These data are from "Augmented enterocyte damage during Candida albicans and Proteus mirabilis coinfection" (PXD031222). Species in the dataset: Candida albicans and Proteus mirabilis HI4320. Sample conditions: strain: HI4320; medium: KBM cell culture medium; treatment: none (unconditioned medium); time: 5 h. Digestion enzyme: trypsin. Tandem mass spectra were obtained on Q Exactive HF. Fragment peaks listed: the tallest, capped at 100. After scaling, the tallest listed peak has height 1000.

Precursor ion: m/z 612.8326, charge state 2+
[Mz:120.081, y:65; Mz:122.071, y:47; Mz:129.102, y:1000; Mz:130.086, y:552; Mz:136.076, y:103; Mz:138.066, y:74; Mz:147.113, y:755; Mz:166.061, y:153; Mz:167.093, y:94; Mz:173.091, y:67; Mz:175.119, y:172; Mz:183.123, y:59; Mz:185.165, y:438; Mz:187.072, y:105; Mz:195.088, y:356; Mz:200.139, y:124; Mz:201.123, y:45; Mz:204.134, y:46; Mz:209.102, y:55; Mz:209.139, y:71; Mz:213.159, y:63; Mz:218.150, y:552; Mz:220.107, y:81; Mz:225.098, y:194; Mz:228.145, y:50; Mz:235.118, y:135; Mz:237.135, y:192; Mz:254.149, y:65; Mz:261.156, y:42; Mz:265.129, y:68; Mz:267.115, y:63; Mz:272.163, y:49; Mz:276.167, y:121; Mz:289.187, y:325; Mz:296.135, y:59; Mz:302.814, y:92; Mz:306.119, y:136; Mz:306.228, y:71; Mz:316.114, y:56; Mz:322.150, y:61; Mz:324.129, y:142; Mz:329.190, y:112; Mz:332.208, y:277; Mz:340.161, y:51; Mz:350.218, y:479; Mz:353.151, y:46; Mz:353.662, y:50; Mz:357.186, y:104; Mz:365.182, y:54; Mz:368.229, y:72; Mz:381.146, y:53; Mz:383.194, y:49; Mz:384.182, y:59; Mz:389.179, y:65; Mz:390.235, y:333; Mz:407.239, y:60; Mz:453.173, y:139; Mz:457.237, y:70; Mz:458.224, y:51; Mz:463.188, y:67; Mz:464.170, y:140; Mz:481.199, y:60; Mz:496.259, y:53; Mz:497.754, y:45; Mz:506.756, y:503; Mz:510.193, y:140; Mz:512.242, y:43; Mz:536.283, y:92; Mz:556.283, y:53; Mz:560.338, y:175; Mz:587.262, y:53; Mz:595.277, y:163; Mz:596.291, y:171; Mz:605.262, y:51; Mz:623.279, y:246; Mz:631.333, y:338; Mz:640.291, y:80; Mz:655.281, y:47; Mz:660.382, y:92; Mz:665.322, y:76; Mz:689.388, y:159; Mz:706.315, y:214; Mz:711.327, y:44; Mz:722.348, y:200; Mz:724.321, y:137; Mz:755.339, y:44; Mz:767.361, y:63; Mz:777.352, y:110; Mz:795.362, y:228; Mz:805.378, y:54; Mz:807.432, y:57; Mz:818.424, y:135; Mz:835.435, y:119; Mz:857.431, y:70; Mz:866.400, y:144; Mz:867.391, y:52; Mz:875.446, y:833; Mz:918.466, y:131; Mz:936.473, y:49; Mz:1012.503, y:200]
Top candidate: LVHGEEGLTAAK, 99%
Modifications: none | Molecular formula: C53H89N15O18 | Cleavages seen: 11 of 11 | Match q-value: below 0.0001 | Protein match: Tyrosine--tRNA ligase (tyrS, B4EWL6)
Fragment matches: 129.10 y1-H2O | 875.45 y9 | 147.11 y1 | 218.15 y2 | 130.09 y1-NH3 | 506.76 y10^2 | 350.22 b3 | 185.17 a2 | 195.09 internal HG | 390.24 y4 | 289.19 y3 | 332.21 b3-H2O | 722.35 b7 | 1012.50 y10 | 237.14 internal VH | 560.34 y6 | 689.39 y7 | 324.13 internal HGE | 453.17 internal HGEE | 306.12 internal HGE-H2O | 818.42 y8 | 918.47 b9-H2O | 200.14 y2-H2O | 835.44 b8 | 187.07 internal GE | 167.09 internal HG-CO | 536.28 b5 | 665.32 b6 | 209.14 internal VH-CO | 857.43 y9-H2O | 173.09 internal TA | 213.16 b2 | 407.24 b4 | 807.43 a8 | 316.11 internal GEE | 556.28 y11^2 | 272.16 y3-NH3 | 936.47 b9 | 201.12 y2-NH3 | 497.75 y10-H2O^2